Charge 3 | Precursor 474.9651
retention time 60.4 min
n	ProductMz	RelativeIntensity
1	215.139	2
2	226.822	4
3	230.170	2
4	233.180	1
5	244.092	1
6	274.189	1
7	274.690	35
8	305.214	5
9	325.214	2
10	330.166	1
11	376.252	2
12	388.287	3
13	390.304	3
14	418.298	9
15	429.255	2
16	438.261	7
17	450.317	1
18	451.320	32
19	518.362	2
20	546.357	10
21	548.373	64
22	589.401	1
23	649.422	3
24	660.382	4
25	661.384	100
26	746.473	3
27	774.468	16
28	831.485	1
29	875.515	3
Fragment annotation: y(1) +K[TMTpro] 451.320; y(2) +P 548.373; y(2)^2+ 274.690; y(3) +T 649.422; y(3)^2+ 325.214; b(1) +[TMTpro]-L 418.298; b(3) +GA 546.357; b(4) +D 661.384; b(5) +I 774.468; b(6) +T 875.515; a(1) 390.304; a(3) 518.362; a(5) 746.473; internal IT 215.139; internal GAD 244.092; internal DIT 330.166; tag ion 305.214
Interpretation: [TMTpro]-LGADITPK[TMTpro]
ID confidence: 99%
Modifications: a TMTpro tag on the N-terminus and a TMTpro tag on K8
Formula: C52[13C]14H113N11[15N]4O18
Calculated monoisotopic mass: 1421.8739 Da
Precursor error: -0.3 ppm
Intensity explained: 91%
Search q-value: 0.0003

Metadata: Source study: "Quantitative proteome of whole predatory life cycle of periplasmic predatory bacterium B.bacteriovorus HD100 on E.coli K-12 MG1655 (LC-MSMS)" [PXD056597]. The origin of the sample is Bdellovibrio bacteriovorus HD100. Sample conditions: strain: HD100 and K-12 MG1655; material: cell pellet; genotype: wild type; medium: Ca/HEPES buffer. Proteolytic enzyme: trypsin. Instrument for these spectra: Orbitrap Fusion Lumos.